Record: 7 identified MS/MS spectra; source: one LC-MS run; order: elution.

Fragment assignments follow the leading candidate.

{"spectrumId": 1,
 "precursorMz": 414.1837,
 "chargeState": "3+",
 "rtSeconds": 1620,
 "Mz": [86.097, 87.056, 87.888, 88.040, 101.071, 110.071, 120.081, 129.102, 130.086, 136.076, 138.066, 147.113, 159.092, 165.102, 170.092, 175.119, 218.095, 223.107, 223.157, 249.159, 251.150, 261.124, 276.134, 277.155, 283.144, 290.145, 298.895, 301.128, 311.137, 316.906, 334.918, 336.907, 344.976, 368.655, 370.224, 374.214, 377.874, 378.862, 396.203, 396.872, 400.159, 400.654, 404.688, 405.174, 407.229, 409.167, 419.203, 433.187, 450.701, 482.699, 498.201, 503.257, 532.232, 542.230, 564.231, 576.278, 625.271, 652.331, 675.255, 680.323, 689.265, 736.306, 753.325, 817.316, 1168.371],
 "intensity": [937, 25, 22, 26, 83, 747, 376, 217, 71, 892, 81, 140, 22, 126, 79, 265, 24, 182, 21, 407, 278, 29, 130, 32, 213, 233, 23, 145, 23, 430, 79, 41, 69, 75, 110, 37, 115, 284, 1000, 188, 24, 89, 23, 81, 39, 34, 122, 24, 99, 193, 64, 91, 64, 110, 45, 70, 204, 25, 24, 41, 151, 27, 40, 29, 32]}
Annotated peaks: 86.097: immonium L/I, 88.040: immonium D, 101.071: immonium Q, 110.071: immonium H, 120.081: immonium F, 136.076: immonium Y, 175.119: y1, 249.159: a2, 276.134: int(FQ), 277.155: b2, 283.144: int(YF-CO), 290.145: y2, 311.137: int(YF), 400.159: y6-H2O++, 400.654: y6-NH3++, 405.174: y3, 409.167: y6++, 450.701: y7-CH4SO++, 482.699: y7++, 532.232: y8-CH4SO++, 542.230: y4, 564.231: y8++, 625.271: y5-CH4SO, 689.265: y5, 753.325: y6-CH4SO, 817.316: y6
Ranking:
1. LYFQM[Oxidation]HDDR	high
Molecular formula: C54H77N15O17S | Share of listed intensity explained: 55%

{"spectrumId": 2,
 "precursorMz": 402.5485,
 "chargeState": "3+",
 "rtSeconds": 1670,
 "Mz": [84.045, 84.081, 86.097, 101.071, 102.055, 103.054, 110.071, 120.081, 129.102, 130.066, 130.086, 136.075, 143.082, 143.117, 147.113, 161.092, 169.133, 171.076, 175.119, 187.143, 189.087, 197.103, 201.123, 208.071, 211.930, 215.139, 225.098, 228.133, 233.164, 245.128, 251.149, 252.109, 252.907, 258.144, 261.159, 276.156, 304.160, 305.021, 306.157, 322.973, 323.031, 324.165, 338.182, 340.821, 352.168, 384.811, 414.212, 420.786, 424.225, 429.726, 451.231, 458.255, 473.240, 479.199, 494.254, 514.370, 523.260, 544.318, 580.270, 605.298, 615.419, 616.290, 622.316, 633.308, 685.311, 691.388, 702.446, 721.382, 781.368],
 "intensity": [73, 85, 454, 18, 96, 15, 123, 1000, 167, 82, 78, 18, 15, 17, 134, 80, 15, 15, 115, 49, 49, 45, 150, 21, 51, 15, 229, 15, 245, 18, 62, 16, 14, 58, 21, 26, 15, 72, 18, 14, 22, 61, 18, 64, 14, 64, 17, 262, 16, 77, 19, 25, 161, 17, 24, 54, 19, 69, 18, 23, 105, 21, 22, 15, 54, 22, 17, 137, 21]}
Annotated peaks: 84.045: immonium E-H2O, 84.081: immonium K-NH3, 86.097: immonium L/I, 101.071: immonium Q, 102.055: immonium E, 110.071: immonium H, 120.081: immonium F, 129.102: y1-H2O, 130.066: y2-NH3++, 130.086: y1-NH3, 147.113: y1, 197.103: int(SH-CO), 201.123: int(IS), 225.098: int(SH), 228.133: int(VQ), 233.164: a2, 258.144: y2-H2O, 261.159: b2, 276.156: y2, 306.157: int(SHV-H2O), 324.165: int(SHV), 338.182: int(ISH), 429.726: y7++, 473.240: y8++, 494.254: y4, 605.298: y5-NH3, 622.316: y5, 721.382: y6
Ranking:
1. FISHVQAFEK	high
Molecular formula: C57H84N14O15 | Share of listed intensity explained: 69%

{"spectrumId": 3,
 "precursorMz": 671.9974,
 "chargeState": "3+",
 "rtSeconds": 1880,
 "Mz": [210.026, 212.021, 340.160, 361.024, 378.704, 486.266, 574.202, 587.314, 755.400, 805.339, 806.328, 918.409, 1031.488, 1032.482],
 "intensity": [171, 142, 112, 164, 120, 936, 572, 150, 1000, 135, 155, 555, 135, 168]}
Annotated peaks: 340.160: int(PNQ), 486.266: y4, 587.314: y5, 755.400: y7, 805.339: b7, 918.409: b8, 1031.488: b9, 1032.482: b9 iso1
Ranking:
1. FSQHSSMLINNPATPNQK	fairly high
Molecular formula: C86H136N26O28S | Share of listed intensity explained: 71%

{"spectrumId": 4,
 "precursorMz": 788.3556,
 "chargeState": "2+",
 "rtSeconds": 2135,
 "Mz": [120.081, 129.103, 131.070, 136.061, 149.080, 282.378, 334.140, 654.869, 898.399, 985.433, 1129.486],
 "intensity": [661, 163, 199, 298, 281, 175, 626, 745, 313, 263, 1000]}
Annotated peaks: 120.081: immonium F, 334.140: b3, 898.399: y8, 985.433: y9, 1129.486: y11
Ranking:
1. GEFLGSSSSNNSSFR	fairly high
Molecular formula: C65H98N20O26 | Share of listed intensity explained: 61%

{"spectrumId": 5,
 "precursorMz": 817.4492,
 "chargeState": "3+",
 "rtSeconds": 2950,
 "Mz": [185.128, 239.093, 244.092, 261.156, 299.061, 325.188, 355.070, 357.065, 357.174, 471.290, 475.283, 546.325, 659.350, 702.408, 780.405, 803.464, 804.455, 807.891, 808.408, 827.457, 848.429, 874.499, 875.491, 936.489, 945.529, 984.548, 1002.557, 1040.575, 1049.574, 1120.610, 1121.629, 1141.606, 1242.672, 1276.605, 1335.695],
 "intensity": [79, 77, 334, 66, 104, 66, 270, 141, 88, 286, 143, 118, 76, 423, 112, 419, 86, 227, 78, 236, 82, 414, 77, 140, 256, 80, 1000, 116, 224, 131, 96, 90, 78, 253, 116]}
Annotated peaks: 185.128: b2, 475.283: y5, 546.325: y6, 659.350: b16-H2O++, 702.408: y8, 780.405: b9, 803.464: y9, 827.457: y20-NH3++, 874.499: y10, 936.489: b11, 945.529: y11, 984.548: y12-H2O, 1002.557: y12, 1049.574: b12, 1120.610: b13, 1335.695: b16
Ranking:
1. IASGAAHATVGIAGTGIGAATGVATGGLK	fairly high
Molecular formula: C105H180N32O35 | Share of listed intensity explained: 60%

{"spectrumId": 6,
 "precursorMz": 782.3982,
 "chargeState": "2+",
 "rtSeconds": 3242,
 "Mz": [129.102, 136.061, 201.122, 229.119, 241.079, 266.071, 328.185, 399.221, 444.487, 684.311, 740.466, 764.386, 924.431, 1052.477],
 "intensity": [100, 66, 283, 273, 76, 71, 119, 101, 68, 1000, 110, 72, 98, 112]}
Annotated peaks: 129.102: y1-H2O, 201.122: a2, 229.119: b2, 328.185: b3, 399.221: b4, 924.431: y7, 1052.477: y8
Ranking:
1. DIVAIQEQYEIDK	fairly high
Molecular formula: C69H110N16O25 | Share of listed intensity explained: 43%

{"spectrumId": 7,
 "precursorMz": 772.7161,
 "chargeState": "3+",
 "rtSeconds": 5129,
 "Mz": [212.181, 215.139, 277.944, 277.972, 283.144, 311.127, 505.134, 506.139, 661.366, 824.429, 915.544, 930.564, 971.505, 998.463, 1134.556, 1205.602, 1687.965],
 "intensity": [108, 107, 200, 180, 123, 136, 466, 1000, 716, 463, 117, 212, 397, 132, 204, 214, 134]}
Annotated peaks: 661.366: y5, 824.429: y6, 971.505: y7, 998.463: b9, 1134.556: y8, 1205.602: y9
Ranking:
1. EPMIGVNQELAYFYPELFR	fairly high
Molecular formula: C109H158N24O30S | Share of listed intensity explained: 43%

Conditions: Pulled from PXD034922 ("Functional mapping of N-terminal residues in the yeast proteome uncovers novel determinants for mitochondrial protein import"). Sample: Saccharomyces cerevisiae. Sample details: strain: BY4741; material: cells; genotype: ARD1-protein A tagged; treatment: bait Ard1p (NatA); extract: IgG affinity purification of translating ribosomes (sel-TRAP). Proteins were cut into peptides with trypsin. Tandem mass spectra were obtained on Q Exactive by means of HCD fragmentation.